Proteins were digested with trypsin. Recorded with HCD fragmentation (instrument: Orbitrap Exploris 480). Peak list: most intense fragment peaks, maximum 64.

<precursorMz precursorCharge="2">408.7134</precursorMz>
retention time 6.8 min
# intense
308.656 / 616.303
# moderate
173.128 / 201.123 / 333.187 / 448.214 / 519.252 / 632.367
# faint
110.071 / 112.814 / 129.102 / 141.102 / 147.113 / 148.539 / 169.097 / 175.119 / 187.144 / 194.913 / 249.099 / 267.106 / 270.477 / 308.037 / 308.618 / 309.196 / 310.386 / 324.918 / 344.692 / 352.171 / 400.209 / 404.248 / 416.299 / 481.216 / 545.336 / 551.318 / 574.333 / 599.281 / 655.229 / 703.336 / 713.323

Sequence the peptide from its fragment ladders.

Charge 2+ and m/z 408.7134 put the neutral mass of the precursor at 815.412 Da.

The y series goes from the C-terminus, and its starting value is water plus a proton (19.018):
y1 175.119: +156.101 = R
y3 333.187: +158.068 = a gap consistent with A + S, or G + T
y4 448.214: +115.027 = D
y5 519.252: +71.038 = A
y6 616.303: +97.051 = P
y7 703.336: +87.033 = S
The gap from the last y ion to the whole peptide (MH+) is 113.08, which corresponds to L/I

So far the sequence reads LSPAD{158.068}R, with masses in place of the unread parts. Leu and Ile weigh the same, so both are written L.

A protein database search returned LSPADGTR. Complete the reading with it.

GT accounts for the 158.068 gap (calc. 158.069).
Calculated mass 815.414 Da; observed 815.412 Da.

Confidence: 99%
Peak identities: y6^2+ at 308.656, y6 at 616.303, y5 at 519.252, y4 at 448.214, a2 at 173.128, b2 at 201.123, y3 at 333.187, y7 at 703.336, internal-PA at 169.097, internal-PA-28 at 141.102, y1 at 175.119, y7^2+ at 352.171, y6-17 at 599.281
Likely interfering peptide: HQTNISELKR [z=3] - y3 at 416.299, b4 at 481.216, y4 at 545.336, y5 at 632.367